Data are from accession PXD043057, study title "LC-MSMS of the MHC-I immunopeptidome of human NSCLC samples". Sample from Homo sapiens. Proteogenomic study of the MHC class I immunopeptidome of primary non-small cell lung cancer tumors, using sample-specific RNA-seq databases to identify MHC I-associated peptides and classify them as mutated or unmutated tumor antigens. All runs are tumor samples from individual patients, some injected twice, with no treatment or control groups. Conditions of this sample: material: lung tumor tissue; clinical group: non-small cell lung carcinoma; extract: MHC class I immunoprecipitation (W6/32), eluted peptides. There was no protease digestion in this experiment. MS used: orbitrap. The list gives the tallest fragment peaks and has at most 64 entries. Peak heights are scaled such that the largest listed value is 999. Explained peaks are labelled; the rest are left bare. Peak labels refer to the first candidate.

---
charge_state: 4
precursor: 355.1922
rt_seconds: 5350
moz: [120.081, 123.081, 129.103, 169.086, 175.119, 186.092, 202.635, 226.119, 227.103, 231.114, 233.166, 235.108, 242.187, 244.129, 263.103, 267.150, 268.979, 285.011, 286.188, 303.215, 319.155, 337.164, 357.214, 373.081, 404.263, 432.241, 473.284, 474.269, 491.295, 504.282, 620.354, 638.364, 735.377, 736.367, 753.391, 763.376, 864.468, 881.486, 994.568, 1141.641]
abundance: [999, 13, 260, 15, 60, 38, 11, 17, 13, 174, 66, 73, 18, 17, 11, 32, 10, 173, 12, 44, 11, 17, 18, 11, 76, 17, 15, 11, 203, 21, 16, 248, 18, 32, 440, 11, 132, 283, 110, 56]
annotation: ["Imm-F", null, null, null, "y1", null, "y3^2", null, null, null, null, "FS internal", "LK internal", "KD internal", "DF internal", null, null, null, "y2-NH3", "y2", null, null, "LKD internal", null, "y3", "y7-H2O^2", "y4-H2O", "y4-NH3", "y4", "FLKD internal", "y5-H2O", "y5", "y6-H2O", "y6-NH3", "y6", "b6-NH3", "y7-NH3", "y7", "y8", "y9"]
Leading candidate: EFFLKDFSTKR
Estimated probability: 0.99
Chemical formula: C67H100N16O18; Theoretical neutral mass: 1416.7402 Da; Precursor mass error: -0.3 ppm; Matched intensity: 78%; From protein: Collagen alpha-3(VI) chain (COL6A3, P12111); Protein positions: 1690-1700